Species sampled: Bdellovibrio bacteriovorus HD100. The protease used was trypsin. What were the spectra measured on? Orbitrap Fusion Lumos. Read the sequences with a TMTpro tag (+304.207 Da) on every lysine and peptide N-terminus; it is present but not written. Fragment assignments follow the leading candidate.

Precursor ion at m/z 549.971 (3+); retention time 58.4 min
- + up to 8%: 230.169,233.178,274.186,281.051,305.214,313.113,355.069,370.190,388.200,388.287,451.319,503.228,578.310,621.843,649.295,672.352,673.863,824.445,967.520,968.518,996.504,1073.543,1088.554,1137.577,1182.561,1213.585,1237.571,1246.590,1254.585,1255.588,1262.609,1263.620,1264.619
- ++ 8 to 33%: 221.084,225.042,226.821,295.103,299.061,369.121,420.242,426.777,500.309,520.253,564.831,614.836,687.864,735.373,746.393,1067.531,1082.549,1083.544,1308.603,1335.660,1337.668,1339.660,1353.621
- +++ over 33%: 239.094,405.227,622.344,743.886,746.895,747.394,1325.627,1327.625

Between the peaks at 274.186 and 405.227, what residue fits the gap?
The peaks are 131.041 apart, matching methionine (M) with residue mass 131.040.

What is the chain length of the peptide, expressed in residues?
The peptide is 8 residues long.

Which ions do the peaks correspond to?
m/z 274.186: y2+ +VR
m/z 405.227: y3+ +M
m/z 520.253: y4+ +D
m/z 649.295: y5+ +E
m/z 614.836: y7++ +KF
m/z 420.242: b1+ +D
m/z 426.777: b2++ +K
m/z 500.309: b3++ +F
m/z 564.831: b4++ +E
m/z 622.344: b5++ +D
m/z 687.864: b6++ +M
m/z 388.200: y3-NH3+
m/z 503.228: y4-NH3+
m/z 824.445: internal-KFED
m/z 305.214: tag ion

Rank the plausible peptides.
DKFEDMVR
ID confidence: firm
Close rivals: -

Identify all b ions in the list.
b1, b2, b3, b4, b5 and b6.

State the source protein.
Putative Zn-dependent protease (tldD, Q6MPA1), residues 355 to 362.